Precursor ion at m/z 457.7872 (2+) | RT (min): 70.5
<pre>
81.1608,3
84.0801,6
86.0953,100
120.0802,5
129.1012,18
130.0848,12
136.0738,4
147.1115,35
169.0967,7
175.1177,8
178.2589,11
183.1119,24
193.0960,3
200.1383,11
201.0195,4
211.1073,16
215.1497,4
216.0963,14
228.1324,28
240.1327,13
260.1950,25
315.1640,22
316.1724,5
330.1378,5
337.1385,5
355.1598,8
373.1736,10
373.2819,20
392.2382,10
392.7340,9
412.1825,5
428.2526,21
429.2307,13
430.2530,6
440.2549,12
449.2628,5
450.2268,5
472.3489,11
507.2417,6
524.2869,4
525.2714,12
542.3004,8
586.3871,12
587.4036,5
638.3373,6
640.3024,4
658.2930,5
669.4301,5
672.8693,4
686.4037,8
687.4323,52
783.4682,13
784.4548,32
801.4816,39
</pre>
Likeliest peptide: LNTNVILK - 99%
Mods: none
Precursor error: +0.2 ppm
Intensity explained: 72%
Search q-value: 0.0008
Observed mass: 913.560 Da
Residues the ladder does not order: none
Assignments:
m/z 84.08: imm(K-NH3)
m/z 86.10: imm(L/I)
m/z 129.10: y1-H2O
m/z 130.08: y1-NH3
m/z 147.11: y1
m/z 200.14: a2
m/z 211.11: b2-NH3
m/z 216.10: int(NT)
m/z 228.13: b2
m/z 260.20: y2
m/z 315.16: int(TNV)
m/z 330.14: int(NTN)
m/z 373.28: y3
m/z 392.24: y7-H2O++
m/z 392.73: y7-NH3++
m/z 449.26: parent-NH3++
m/z 472.35: y4
m/z 524.29: b5-H2O
m/z 525.27: b5-NH3
m/z 542.30: b5
m/z 586.39: y5
m/z 638.34: b6-NH3
m/z 669.43: y6-H2O
m/z 687.43: y6
m/z 783.47: y7-H2O
m/z 784.45: y7-NH3
m/z 801.48: y7

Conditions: Recorded for this sample: organism: Saccharomyces cerevisiae. Proteolysis: trypsin. The spectra were recorded with HCD fragmentation.